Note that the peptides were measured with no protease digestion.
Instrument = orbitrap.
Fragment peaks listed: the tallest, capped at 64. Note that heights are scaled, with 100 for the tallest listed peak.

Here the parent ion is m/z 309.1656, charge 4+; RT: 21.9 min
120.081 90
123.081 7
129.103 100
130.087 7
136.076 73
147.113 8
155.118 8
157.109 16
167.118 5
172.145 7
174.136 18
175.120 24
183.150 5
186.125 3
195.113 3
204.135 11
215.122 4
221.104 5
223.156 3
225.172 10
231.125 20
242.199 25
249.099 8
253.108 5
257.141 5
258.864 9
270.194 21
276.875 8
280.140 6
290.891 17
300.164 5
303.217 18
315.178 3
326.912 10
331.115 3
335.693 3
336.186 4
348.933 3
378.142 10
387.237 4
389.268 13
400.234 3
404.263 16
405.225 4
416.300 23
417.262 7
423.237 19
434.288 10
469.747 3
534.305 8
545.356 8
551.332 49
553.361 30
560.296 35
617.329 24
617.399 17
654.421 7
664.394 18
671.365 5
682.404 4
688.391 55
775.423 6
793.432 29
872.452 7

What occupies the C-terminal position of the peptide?
Residue: arginine (R).

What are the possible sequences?
KMYEEHLKR, firm, 99%

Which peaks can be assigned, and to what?
175.120 y1 +R | 303.217 y2 +K | 416.300 y3 +L | 553.361 y4 +H | 682.404 y5 +E | 157.109 y1-H2O | 664.394 y5-H2O | 793.432 y6-H2O | 617.329 precursor 2+ | 136.076 imm. Y
Probably mixed in: RIFKHFTRK, 4+, precursor 308.94. Ions: 147.113 y1 | 270.194 b2 | 404.263 y3 | 417.262 b3 | 545.356 b4 | 551.332 y4 | 688.391 y5